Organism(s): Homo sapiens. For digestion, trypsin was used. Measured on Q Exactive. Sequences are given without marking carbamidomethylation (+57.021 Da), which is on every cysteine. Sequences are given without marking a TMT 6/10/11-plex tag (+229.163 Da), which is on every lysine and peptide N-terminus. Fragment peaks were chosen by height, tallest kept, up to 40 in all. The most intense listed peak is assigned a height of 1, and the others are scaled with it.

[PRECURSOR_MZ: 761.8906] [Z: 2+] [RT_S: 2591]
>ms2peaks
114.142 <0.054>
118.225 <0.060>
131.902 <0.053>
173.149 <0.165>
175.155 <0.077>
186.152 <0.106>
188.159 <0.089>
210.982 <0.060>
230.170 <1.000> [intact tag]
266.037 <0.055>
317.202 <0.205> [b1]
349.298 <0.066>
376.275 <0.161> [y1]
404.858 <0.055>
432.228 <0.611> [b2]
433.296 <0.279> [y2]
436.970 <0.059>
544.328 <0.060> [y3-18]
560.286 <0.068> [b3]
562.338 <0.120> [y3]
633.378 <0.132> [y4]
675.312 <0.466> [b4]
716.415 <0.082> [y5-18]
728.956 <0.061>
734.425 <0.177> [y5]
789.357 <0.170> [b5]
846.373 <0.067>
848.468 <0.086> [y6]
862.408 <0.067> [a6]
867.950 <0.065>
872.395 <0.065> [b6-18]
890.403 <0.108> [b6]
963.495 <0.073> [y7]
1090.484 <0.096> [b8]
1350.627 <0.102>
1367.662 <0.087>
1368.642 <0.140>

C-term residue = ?
K, that is, lysine.

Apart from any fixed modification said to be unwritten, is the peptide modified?
Yes, it is modified: deamidation on N4.

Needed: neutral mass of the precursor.
First m/z − 1.00728, then × 2: 1521.767 Da.

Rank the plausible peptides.
SDQN(deam)NTAEGK (0.98)